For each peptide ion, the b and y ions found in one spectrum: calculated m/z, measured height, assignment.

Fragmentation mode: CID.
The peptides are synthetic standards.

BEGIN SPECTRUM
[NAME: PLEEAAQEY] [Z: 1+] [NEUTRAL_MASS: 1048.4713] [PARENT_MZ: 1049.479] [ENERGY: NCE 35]
mz	rel_int	label
340.187	120	b3
439.182	20	y3
469.229	260	b4
540.266	250	b5
581.257	20	y5
611.304	400	b6
710.299	40	y6
739.362	560	b7
839.342	30	y7
868.405	1000	b8
END SPECTRUM

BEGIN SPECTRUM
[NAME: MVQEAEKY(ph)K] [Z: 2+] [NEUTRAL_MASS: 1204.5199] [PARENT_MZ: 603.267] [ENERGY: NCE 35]
mz	rel_int	label
231.116	240	b2
359.175	390	b3
359.662	110	y5(2+)
390.142	470	y2
424.184	40	y6(2+)
488.217	530	b4
518.237	920	y3
530.214	40	b8(2+)
537.747	950	y8(2+)
559.254	220	b5
647.280	180	y4
688.297	240	b6
718.317	1000	y5
847.360	720	y6
975.418	160	y7
1059.422	210	b8
1074.487	30	y8
END SPECTRUM

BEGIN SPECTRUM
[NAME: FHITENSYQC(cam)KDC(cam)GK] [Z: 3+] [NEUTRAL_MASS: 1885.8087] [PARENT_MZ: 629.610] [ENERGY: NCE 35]
mz	rel_int	label
285.135	220	b2
364.165	80	y3
398.219	90	b3
479.192	20	y4
499.266	10	b4
529.723	30	y8(2+)
573.239	40	y9(2+)
607.287	30	y5
694.782	40	y11(2+)
745.306	370	y12(2+)
762.333	90	b12(2+)
767.317	30	y6
801.848	1000	y13(2+)
829.384	10	b7
870.377	20	y14(2+)
895.376	30	y7
END SPECTRUM

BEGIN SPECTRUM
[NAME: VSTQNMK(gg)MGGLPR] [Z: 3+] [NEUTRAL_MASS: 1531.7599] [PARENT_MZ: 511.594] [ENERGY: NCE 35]
mz	rel_int	label
187.108	20	b2
272.172	30	y2
315.673	40	y6(2+)
385.256	20	y3
416.214	10	b4
436.742	120	y7(2+)
442.277	80	y4
452.221	30	b7(2+)
499.299	1000	y5
502.262	40	y8(2+)
530.257	20	b5
546.252	20	b9(2+)
559.284	60	y9(2+)
623.313	40	y10(2+)
630.339	180	y6
631.305	60	b11(2+)
661.297	50	b6
673.837	280	y11(2+)
679.831	20	b12(2+)
717.353	100	y12(2+)
903.435	20	b7
END SPECTRUM

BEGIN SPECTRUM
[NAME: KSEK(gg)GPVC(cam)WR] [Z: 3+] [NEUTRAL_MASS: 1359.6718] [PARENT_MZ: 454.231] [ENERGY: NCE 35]
mz	rel_int	label
173.092	10	b3(2+)
175.119	80	y1
181.103	20	y2(2+)
216.134	40	b2
261.118	90	y3(2+)
294.161	90	b4(2+)
310.652	20	y4(2+)
322.672	80	b5(2+)
345.177	110	b3
359.179	700	y5(2+)
361.198	230	y2
371.198	170	b6(2+)
387.689	310	y6(2+)
420.732	570	b7(2+)
500.748	100	b8(2+)
508.758	210	y7(2+)
521.229	1000	y3
573.280	60	y8(2+)
587.315	150	b4
593.787	220	b9(2+)
616.796	430	y9(2+)
620.297	210	y4
644.336	270	b5
717.350	170	y5
774.372	110	y6
840.457	30	b7
END SPECTRUM

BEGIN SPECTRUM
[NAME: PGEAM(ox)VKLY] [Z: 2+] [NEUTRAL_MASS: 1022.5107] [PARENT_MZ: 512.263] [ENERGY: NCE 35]
mz	rel_int	label
155.081	30	b2
182.081	170	y1
284.124	110	b3
295.165	260	y2
355.161	80	b4
365.184	40	b7(2+)
421.726	1000	b8(2+)
423.260	130	y3
502.197	130	b5
522.329	60	y4
601.265	240	b6
669.364	80	y5
729.360	460	b7
740.401	90	y6
842.444	160	b8
869.444	50	y7
926.465	100	y8
END SPECTRUM

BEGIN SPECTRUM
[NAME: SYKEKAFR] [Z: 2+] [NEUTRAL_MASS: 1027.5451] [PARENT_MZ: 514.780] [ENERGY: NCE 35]
mz	rel_int	label
175.119	90	y1
251.103	50	b2
322.187	120	y2
325.685	10	y5(2+)
379.198	70	b3
389.732	880	y6(2+)
393.224	370	y3
471.264	250	y7(2+)
508.240	270	b4
521.319	440	y4
636.335	40	b5
650.362	1000	y5
707.372	30	b6
778.457	380	y6
854.441	80	b7
END SPECTRUM